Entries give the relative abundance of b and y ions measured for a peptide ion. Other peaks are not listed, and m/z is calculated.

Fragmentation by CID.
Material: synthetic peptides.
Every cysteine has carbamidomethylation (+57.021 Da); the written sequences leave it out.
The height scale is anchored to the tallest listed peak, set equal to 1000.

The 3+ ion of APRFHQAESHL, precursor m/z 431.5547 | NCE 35
{132.102, 43} "y1+"
{243.121, 14} "y4++"
{269.161, 72} "y2+"
{278.640, 14} "y5++"
{305.166, 362} "b5++"
{325.198, 101} "b3+"
{342.669, 101} "y6++"
{356.193, 246} "y3+"
{369.196, 1000} "b6++"
{404.714, 362} "b7++"
{411.199, 43} "y7++"
{469.236, 304} "b8++"
{472.267, 29} "b4+"
{485.235, 188} "y4+"
{512.752, 290} "b9++"
{556.273, 551} "y5+"
{562.783, 72} "y9++"
{581.281, 507} "b10++"
{609.326, 826} "b5+"
{611.310, 217} "y10++"
{684.331, 87} "y6+"
{737.384, 14} "b6+"
{937.464, 29} "b8+"
{1024.496, 29} "b9+"

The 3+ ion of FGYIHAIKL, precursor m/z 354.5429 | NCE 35
{132.102, 20} "y1+"
{205.097, 60} "b2+"
{260.197, 20} "y2+"
{291.192, 30} "y5++"
{309.655, 60} "b5++"
{345.174, 10} "b6++"
{347.734, 60} "y6++"
{368.160, 10} "b3+"
{373.281, 20} "y3+"
{429.266, 200} "y7++"
{444.318, 60} "y4+"
{457.777, 1000} "y8++"
{465.763, 10} "b8++"
{581.377, 30} "y5+"

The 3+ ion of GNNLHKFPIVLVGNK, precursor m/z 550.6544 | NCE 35
{172.072, 30} "b2+"
{261.156, 40} "y2+"
{265.668, 30} "y5++"
{268.632, 30} "b5++"
{286.115, 60} "b3+"
{315.203, 40} "y6++"
{318.177, 190} "y3+"
{332.680, 20} "b6++"
{371.745, 70} "y7++"
{399.199, 80} "b4+"
{406.214, 430} "b7++"
{417.246, 370} "y4+"
{420.271, 590} "y8++"
{454.741, 240} "b8++"
{493.805, 320} "y9++"
{511.283, 710} "b9++"
{530.330, 700} "y5+"
{536.258, 250} "b5+"
{560.817, 190} "b10++"
{617.359, 360} "b11++"
{626.382, 240} "y11++"
{629.398, 1000} "y6+"
{664.353, 170} "b6+"
{666.893, 220} "b12++"
{682.924, 100} "y12++"
{695.404, 110} "b13++"
{739.946, 120} "y13++"
{742.482, 210} "y7+"
{752.425, 200} "b14++"
{796.967, 30} "y14++"
{811.421, 440} "b7+"
{839.535, 490} "y8+"
{986.603, 80} "y9+"
{1021.558, 50} "b9+"
{1120.626, 20} "b10+"

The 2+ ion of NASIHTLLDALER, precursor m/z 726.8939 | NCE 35
{273.119, 40} "b3+"
{304.162, 30} "y2+"
{369.201, 30} "b7++"
{386.203, 10} "b4+"
{417.246, 40} "y3+"
{465.766, 10} "y8++"
{488.283, 650} "y4+"
{523.262, 240} "b5+"
{534.296, 410} "y9++"
{590.838, 130} "y10++"
{603.310, 300} "y5+"
{624.310, 170} "b6+"
{634.354, 480} "y11++"
{669.872, 100} "y12++"
{716.394, 410} "y6+"
{737.394, 70} "b7+"
{829.478, 490} "y7+"
{850.478, 140} "b8+"
{930.525, 940} "y8+"
{965.505, 370} "b9+"
{1036.542, 60} "b10+"
{1067.584, 1000} "y9+"
{1149.626, 40} "b11+"
{1180.668, 100} "y10+"
{1267.700, 70} "y11+"
{1278.669, 60} "b12+"

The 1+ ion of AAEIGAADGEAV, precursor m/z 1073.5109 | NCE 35
{513.267, 20} "b6+"
{561.251, 30} "y6+"
{584.304, 110} "b7+"
{632.289, 20} "y7+"
{689.310, 140} "y8+"
{699.331, 220} "b8+"
{756.352, 80} "b9+"
{802.394, 140} "y9+"
{885.395, 920} "b10+"
{931.437, 40} "y10+"
{956.432, 1000} "b11+"
{1002.474, 20} "y11+"

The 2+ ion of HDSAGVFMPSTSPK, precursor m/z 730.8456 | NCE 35
{244.166, 80} "y2+"
{253.093, 370} "b2+"
{331.198, 40} "y3+"
{340.125, 80} "b3+"
{374.189, 20} "y7++"
{411.162, 100} "b4+"
{432.245, 30} "y4+"
{468.184, 90} "b5+"
{471.711, 30} "b9++"
{519.277, 30} "y5+"
{561.287, 20} "y11++"
{567.252, 510} "b6+"
{609.266, 20} "b12++"
{616.330, 660} "y6+"
{657.793, 10} "b13++"
{662.316, 10} "y13++"
{714.321, 280} "b7+"
{747.371, 320} "y7+"
{845.361, 510} "b8+"
{894.439, 970} "y8+"
{942.414, 20} "b9+"
{993.507, 180} "y9+"
{1029.446, 40} "b10+"
{1050.529, 540} "y10+"
{1121.566, 350} "y11+"
{1130.494, 50} "b11+"
{1208.598, 1000} "y12+"
{1217.526, 170} "b12+"
{1323.625, 350} "y13+"

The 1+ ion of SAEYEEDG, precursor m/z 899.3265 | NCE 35
{288.119, 10} "b3+"
{320.109, 20} "y3+"
{449.151, 50} "y4+"
{451.182, 60} "b4+"
{580.225, 240} "b5+"
{612.215, 210} "y5+"
{709.268, 570} "b6+"
{741.257, 110} "y6+"
{812.294, 20} "y7+"
{824.294, 1000} "b7+"

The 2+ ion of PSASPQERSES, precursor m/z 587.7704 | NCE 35
{185.092, 60} "b2+"
{235.092, 10} "y2+"
{256.129, 70} "b3+"
{343.161, 190} "b4+"
{416.693, 130} "y7++"
{427.212, 140} "b8++"
{440.214, 20} "b5+"
{460.209, 20} "y8++"
{470.728, 40} "b9++"
{478.226, 140} "y4+"
{535.249, 750} "b10++"
{539.244, 100} "y10++"
{568.273, 50} "b6+"
{607.268, 60} "y5+"
{735.327, 50} "y6+"
{832.380, 1000} "y7+"
{853.416, 20} "b8+"
{919.412, 380} "y8+"
{940.448, 10} "b9+"
{990.449, 220} "y9+"
{1069.491, 20} "b10+"
{1077.481, 130} "y10+"

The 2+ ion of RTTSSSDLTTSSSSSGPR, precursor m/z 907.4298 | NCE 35
{359.204, 10} "b3+"
{416.225, 20} "y4+"
{533.268, 30} "b5+"
{590.289, 50} "y6+"
{620.300, 40} "b6+"
{641.299, 10} "y13++"
{656.305, 20} "b13++"
{677.321, 30} "y7+"
{735.327, 920} "b7+"
{764.353, 20} "y8+"
{771.848, 20} "b16++"
{829.379, 40} "y17++"
{865.401, 40} "y9+"
{949.458, 30} "b9+"
{966.449, 30} "y10+"
{1050.506, 20} "b10+"
{1079.533, 1000} "y11+"
{1194.560, 40} "y12+"
{1224.570, 20} "b12+"
{1281.592, 30} "y13+"
{1311.602, 40} "b13+"
{1368.624, 30} "y14+"
{1455.656, 40} "y15+"
{1485.666, 30} "b15+"
{1556.703, 20} "y16+"
{1639.741, 40} "b17+"
{1657.751, 50} "y17+"